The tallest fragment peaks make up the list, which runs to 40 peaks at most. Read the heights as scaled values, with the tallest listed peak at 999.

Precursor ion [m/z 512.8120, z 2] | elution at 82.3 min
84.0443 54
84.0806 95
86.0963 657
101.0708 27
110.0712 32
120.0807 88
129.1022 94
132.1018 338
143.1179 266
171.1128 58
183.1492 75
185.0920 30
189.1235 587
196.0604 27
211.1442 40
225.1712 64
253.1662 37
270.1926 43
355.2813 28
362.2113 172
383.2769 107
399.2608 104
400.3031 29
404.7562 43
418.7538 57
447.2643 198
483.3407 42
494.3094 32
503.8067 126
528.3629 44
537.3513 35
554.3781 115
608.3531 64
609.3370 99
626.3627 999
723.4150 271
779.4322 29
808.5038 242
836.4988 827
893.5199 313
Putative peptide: RLLQDPLGL, high, 99%
Mods: none; Calculated monoisotopic mass: 1023.6077 Da; Share of listed intensity explained: 84%; Backbone bonds with an ion: 6 of 8; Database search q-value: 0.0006; Protein match: Regulator of G-protein signaling 14 (RGS14, O43566); Species: Homo sapiens
Explained peaks:
626.3627,b5
836.4988,b7
86.0963,Imm-L/I
189.1235,y2
132.1018,y1
893.5199,b8
723.4150,b6
808.5038,a7
447.2643,b8²⁺
362.2113,b6²⁺
503.8067,precursor-H2O²⁺
383.2769,b3
399.2608,y4
609.3370,b5-NH3
183.1492,internal PL-CO
608.3531,b5-H2O
171.1128,y2-H2O
418.7538,b7²⁺
84.0443,Imm-Q-NH3
270.1926,b2
211.1442,internal PL
253.1662,b2-NH3
494.3094,b4-NH3
355.2813,a3
101.0708,Imm-Q

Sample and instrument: Material from Homo sapiens was analysed. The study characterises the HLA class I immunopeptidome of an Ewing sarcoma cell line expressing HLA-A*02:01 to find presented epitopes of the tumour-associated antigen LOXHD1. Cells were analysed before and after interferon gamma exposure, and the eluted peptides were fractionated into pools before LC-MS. Experimental condition: run type: fraction series; strain: SK-N-MC expressing HLA-A*02:01; material: cells; health: Ewing sarcoma; treatment: interferon gamma; dose: 100 IU/mL; time: 24 h; extract: HLA class I peptides (bb7.2 immunoprecipitation); fraction: 8. No protease digestion was performed before the peptides were measured. Fragmentation: HCD; instrument: Orbitrap Fusion.